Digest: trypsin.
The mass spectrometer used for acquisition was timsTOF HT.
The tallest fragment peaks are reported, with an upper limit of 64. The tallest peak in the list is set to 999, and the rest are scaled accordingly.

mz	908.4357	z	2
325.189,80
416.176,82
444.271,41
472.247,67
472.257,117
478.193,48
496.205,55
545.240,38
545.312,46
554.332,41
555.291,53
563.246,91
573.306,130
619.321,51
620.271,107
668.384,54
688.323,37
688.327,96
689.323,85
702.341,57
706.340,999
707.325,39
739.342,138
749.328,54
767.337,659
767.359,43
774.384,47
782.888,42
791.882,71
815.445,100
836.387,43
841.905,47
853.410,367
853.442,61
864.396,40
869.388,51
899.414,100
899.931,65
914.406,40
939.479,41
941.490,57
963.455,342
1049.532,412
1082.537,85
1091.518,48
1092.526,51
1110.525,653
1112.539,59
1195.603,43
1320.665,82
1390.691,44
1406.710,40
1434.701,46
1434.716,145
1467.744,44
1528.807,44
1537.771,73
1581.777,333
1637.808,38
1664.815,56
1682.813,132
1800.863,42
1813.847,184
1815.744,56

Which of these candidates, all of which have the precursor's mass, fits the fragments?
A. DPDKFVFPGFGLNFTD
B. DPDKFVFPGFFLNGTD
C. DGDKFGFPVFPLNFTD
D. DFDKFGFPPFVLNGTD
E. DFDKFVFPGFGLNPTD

The answer is C.

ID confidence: 99%
Ion assignments:
- 325.19: int PLN
- 416.18: b4
- 472.26: int FPLN
- 478.19: y4-H2O
- 496.21: y4
- 545.24: b5-H2O
- 554.33: int PVFPL
- 563.25: b5
- 573.31: int PLNFT
- 620.27: b6
- 688.33: y6-H2O
- 689.32: y6-NH3
- 706.34: y6
- 739.34: a7
- 749.33: b7-H2O
- 767.34: b7
- 836.39: y7-NH3
- 841.91: b15(2+)
- 853.41: y7
- 864.40: b8
- 899.93: parent-NH3(2+)
- 963.46: b9
- 1049.53: y9
- 1082.54: a10
- 1092.53: b10-H2O
- 1110.53: b10
- 1320.67: b12
- 1406.71: a13
- 1434.70: b13
- 1581.78: b14
- 1664.82: b15-H2O
- 1682.81: b15